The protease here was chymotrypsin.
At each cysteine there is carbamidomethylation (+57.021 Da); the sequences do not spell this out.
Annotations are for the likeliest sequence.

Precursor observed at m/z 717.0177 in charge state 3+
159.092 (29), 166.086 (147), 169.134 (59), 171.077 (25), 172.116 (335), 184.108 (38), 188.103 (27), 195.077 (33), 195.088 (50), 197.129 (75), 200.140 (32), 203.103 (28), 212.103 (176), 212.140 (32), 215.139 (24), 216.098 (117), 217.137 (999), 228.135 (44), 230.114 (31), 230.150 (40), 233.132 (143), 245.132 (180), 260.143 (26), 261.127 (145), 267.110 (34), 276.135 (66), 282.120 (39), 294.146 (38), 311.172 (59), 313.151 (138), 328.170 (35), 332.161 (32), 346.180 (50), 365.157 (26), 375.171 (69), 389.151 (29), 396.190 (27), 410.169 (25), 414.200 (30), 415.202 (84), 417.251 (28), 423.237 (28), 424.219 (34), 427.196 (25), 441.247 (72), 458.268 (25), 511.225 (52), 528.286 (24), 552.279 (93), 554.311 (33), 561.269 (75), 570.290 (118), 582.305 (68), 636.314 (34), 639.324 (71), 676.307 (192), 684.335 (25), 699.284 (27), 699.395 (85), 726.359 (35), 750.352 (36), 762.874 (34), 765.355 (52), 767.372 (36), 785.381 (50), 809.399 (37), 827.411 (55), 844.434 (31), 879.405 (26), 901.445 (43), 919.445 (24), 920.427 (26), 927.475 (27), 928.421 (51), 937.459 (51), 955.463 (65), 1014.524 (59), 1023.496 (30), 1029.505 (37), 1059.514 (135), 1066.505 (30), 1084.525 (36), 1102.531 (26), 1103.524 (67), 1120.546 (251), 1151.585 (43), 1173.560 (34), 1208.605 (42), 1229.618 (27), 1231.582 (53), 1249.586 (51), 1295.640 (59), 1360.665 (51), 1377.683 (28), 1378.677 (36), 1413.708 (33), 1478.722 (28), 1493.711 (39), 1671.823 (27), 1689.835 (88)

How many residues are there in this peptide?
It contains 19 residues.

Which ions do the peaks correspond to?
166.086  y1
217.137  a2
245.132  b2
276.135  y2-H2O
282.120  int. HGS
294.146  y2
313.151  int. TNP
328.170  b3-H2O
332.161  int. PSF
346.180  b3
427.196  int. TNPN
441.247  int. PNTK
570.290  int. PNTKE
582.305  int. PSFIH
639.324  int. PSFIHG
676.307  y6
1023.496  y9
1029.505  b9
1102.531  y10-H2O
1103.524  y10-NH3
1120.546  y10
1231.582  y11-H2O
1249.586  y11
1360.665  b12
1377.683  y12
1378.677  y12 iso1
1478.722  y13
1671.823  y15-H2O
1689.835  y15

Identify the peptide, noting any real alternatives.
MITNPNTKEPSFIHGSTQF
Certainty: secure

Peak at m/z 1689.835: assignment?
m/z 1689.835 is identified as y15, representing the last 15 residues (PNTKEPSFIHGSTQF), charge 1+.

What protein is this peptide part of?
Probable dolichyl-diphosphooligosaccharide--protein glycosyltransferase subunit 3 (ZK686.3, P34669), residues 234 to 252.

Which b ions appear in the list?
b2, b3, b9 and b12.

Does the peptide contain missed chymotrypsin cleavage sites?
The count is 1, after F12.